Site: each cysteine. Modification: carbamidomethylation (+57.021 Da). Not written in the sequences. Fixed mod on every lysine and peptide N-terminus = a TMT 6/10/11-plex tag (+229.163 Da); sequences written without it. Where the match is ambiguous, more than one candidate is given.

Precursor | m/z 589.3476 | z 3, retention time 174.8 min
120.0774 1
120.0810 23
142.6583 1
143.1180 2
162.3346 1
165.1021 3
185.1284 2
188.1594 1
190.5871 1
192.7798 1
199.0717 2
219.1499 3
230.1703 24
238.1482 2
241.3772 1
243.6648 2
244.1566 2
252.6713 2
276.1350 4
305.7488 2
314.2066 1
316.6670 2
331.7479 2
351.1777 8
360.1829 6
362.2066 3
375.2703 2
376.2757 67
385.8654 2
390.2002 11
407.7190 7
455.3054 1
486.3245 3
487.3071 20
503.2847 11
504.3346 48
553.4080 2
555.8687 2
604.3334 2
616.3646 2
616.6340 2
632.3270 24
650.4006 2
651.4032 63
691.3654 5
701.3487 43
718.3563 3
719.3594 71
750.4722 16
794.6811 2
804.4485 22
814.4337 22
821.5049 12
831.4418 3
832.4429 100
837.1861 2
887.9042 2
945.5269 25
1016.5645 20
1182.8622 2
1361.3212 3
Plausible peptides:
1) CIESLIAVFQK 0.99
Chemical formula: C75[13C]8H138N16[15N]2O21S | Calculated mass: 1765.0214 Da | Protein's organism: Homo sapiens | Precursor neutral mass: 1765.021 Da
Annotation:
F immonium: 120.08
int. IA: 185.13
intact tag: 230.17
y2-NH3²⁺: 244.16
y2²⁺: 252.67
int. FQ: 276.14
int. SLI: 314.21
a1: 362.21
y1: 376.28
b1: 390.20
y2-H2O: 486.32
y2-NH3: 487.31
b2: 503.28
y2: 504.33
a3: 604.33
b3: 632.33
y3: 651.40
a4: 691.37
b4-H2O: 701.35
b4: 719.36
y4: 750.47
a5: 804.45
b5-H2O: 814.43
y5: 821.50
b5: 832.44
b6: 945.53
b7: 1016.56

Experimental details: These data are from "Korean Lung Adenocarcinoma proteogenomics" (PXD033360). Species sampled: Homo sapiens. Enzyme: trypsin. Acquired on Q Exactive with HCD.